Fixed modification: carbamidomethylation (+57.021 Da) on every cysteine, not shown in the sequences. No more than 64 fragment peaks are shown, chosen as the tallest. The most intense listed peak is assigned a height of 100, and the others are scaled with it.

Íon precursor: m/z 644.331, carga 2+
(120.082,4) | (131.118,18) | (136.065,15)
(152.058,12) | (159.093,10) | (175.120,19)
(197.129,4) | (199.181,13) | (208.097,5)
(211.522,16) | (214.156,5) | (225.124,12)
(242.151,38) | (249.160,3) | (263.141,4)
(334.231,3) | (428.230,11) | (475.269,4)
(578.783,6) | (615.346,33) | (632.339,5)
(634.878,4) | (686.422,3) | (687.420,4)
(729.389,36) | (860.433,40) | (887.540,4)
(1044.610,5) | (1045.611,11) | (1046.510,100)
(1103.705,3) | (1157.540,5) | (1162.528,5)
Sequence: LQWMNPLTER - 99%
Chemical formula: C57H90N16O16S
Cleavages seen: 5 of 9
Protein: DUF1499 domain-containing protein (BruAb1_0526, Q57EL9)
Location: 129-138
Taxon: Brucella abortus
Neutral mass: 1286.647 Da
Order not fixed by the main ion series: L1-Q2, P6-E9
Assigned peaks: 175.120 = y1; 615.346 = y5; 729.389 = y6; 860.433 = y7; 1046.510 = y8; 242.151 = b2; 428.230 = b3; 1157.540 = y9-NH3; 578.783 = y9-H2O^2; 225.124 = b2-NH3; 214.156 = a2; 159.093 = W immonium

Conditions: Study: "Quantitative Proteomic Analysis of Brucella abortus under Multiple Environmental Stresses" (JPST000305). Taxon: Brucella abortus. Conditions of this sample: strain: 104-M; material: cells. Peptides were produced with trypsin as the protease. Instrument | Q Exactive.